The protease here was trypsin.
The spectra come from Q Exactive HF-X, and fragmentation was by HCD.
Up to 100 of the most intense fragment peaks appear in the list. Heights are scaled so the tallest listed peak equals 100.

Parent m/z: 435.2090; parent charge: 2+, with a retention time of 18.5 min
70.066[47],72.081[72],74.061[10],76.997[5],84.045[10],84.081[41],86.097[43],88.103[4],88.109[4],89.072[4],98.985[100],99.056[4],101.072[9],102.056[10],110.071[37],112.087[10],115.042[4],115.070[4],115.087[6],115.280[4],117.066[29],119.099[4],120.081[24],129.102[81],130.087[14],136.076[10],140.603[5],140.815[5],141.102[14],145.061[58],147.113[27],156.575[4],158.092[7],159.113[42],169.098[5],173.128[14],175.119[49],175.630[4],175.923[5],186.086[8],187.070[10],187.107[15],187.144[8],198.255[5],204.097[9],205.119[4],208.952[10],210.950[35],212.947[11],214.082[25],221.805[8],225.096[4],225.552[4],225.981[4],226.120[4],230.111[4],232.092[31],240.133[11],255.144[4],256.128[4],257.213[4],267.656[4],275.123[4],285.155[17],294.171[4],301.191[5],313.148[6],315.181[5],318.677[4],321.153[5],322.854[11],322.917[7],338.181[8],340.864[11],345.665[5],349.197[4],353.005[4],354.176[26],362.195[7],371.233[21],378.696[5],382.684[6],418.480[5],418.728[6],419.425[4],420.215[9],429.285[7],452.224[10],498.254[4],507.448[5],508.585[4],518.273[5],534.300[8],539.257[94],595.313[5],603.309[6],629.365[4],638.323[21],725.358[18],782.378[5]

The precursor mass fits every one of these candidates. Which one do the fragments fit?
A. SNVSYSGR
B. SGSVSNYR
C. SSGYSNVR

Final answer: B, SGSVSNYR.

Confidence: high
Ions assigned:
ion	m/z
Imm-V	72.081
Imm-R-NH3	112.087
a2	117.066
Imm-Y	136.076
b2	145.061
y1-NH3	158.092
y1	175.119
a3	204.097
b3-H2O	214.082
b3	232.092
b4-H2O	313.148
y2-NH3	321.153
y2	338.181
y6-H2O²⁺	354.176
y7-H2O²⁺	382.684
y3	452.224
y4	539.257
y5	638.323
y6	725.358
y7	782.378